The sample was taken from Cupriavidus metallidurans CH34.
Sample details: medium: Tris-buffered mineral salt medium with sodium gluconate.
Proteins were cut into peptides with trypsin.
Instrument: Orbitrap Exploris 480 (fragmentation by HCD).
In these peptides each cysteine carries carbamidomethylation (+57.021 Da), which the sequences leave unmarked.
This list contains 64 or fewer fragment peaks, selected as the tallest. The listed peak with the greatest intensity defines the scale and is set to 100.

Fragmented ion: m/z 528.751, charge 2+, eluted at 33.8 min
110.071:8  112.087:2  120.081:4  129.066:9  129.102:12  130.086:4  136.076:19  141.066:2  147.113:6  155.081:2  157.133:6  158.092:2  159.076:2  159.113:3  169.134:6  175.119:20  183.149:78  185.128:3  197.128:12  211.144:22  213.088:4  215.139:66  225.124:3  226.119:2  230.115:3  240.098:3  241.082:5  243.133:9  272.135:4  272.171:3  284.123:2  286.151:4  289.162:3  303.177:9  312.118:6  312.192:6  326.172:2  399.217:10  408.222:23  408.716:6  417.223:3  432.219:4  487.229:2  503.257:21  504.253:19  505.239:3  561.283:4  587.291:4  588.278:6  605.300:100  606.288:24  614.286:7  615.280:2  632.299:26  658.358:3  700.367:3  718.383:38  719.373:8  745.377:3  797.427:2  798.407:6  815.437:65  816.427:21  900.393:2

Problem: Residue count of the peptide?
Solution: Peptide length = 9 residues.

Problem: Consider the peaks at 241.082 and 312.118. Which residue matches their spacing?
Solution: Delta = 71.036; match: alanine (A) (residue mass 71.037).

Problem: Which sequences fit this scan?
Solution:
- [-17.0265]-QEALEAEQR [confident]

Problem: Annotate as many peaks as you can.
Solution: 112.087 [imm. R-NH3] | 158.092 [y1-NH3] | 175.119 [y1] | 213.088 [a2] | 241.082 [b2] | 284.123 [a3] | 286.151 [y2-NH3] | 303.177 [y2] | 312.118 [b3] | 408.716 [y7(2+)] | 432.219 [y3] | 503.257 [y4] | 614.286 [y5-H2O] | 615.280 [y5-NH3] | 632.299 [y5] | 745.377 [y6] | 798.407 [y7-H2O] | 816.427 [y7]
Probable second peptide in the scan: EIPITSQNR, charge 2, m/z 529.29; its peaks: 243.133 [b2] | 289.162 [y2] | 417.223 [y3] | 504.253 [y4] | 605.300 [y5] | 718.383 [y6] | 815.437 [y7]